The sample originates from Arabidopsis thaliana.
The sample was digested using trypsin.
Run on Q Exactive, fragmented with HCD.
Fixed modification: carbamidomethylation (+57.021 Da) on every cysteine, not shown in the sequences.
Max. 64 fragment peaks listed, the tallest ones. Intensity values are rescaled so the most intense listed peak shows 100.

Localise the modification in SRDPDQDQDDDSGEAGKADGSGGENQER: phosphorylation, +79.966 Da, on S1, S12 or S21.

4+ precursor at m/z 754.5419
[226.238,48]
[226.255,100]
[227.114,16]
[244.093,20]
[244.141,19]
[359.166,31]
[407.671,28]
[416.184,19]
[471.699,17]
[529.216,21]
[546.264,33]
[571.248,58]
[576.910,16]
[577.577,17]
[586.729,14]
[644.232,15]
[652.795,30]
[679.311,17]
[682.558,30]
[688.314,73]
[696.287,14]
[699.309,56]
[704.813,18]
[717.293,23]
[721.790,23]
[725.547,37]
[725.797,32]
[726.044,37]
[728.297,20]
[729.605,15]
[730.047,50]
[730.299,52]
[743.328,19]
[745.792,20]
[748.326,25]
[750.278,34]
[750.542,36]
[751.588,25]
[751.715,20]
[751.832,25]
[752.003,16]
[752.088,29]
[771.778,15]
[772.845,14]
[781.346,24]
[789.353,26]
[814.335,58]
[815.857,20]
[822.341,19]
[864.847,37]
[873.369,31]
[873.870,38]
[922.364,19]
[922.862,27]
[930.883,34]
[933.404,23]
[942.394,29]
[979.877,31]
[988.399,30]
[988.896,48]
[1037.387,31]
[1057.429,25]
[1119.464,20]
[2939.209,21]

S12 accounts for y13^2 at 652.795, y14^2 at 688.314 and y16^2 at 781.346, which S21 cannot do. The signal assigned to b5 at 571.248, b6 at 699.309 and b7 at 814.335 is compatible with S12 and not with S1. The position is S12, as in SRDPDQDQDDDS(ph)GEAGKADGSGGENQER.

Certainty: 0.99
Assigned peaks:
227.114,b2-NH3
244.093,int(DQ)
244.141,b2
359.166,b3
407.671,b7^2
471.699,b8^2
529.216,b9^2
546.264,y4
571.248,b5
586.729,b10^2
644.232,b11^2
652.795,y13^2
679.311,y14-H2O^2
688.314,y14^2
699.309,b6
730.047,precursor-H3PO4^4
730.299,precursor-H3PO4^4 isotope
750.278,precursor-NH3^4
771.778,b14-H3PO4^2
781.346,y16^2
789.353,y7
814.335,b7
815.857,y17-H3PO4^2
864.847,y17^2
873.369,y18-H3PO4^2
873.870,y18-H3PO4^2 isotope
922.364,y18^2
922.862,y18^2 isotope
930.883,y19-H3PO4^2
933.404,y9
942.394,b8
979.877,y19^2
988.399,y20-H3PO4^2
988.896,y20-H3PO4^2 isotope
1037.387,y20^2
1057.429,b9
1119.464,y11